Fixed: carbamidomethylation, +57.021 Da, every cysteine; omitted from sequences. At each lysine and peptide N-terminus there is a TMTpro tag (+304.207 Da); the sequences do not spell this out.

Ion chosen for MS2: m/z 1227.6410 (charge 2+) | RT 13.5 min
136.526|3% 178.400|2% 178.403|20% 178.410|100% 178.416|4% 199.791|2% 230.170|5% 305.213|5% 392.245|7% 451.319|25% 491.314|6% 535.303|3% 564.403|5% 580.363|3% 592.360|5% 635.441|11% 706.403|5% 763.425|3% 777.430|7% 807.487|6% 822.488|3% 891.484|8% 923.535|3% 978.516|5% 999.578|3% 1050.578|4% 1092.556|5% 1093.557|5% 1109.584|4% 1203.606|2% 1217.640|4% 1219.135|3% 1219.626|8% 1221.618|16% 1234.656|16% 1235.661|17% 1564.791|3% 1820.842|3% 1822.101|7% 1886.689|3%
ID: SVTNGQSNQPSNEGDAIK
Estimated confidence: almost certain, 99%
Elemental formula: C89[13C]14H170N26[15N]4O38
Calculated monoisotopic mass: 2453.2643 Da
Error: +1.3 ppm
Bond coverage: 14 of 17
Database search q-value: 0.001
Observed mass: 2453.267 Da
What each peak is: cleaved tag = 305.21, b1 = 392.25, y1 = 451.32, b2 = 491.31, y2 = 564.40, b3 = 592.36, y3 = 635.44, b4 = 706.40, b5 = 763.43, y5 = 807.49, b6 = 891.48, b7 = 978.52, y7 = 1050.58, b8 = 1092.56, b8 isotope = 1093.56, y9-NH3 = 1217.64, y9 = 1234.66, y9 isotope = 1235.66

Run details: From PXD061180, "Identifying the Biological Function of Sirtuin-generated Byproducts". The specimen is from Homo sapiens. Conditions of this sample: strain: HCT116; material: cell lysate; extract: soluble fraction after 48-58 °C heat gradient; multiplexed treatments: water control, O-acetyl-ADP-ribose, ADP-ribose, nicotinamide, NAD, AMP (1 mM each). Enzyme: trypsin. MS instrument: Orbitrap Fusion Lumos | fragmentation: HCD.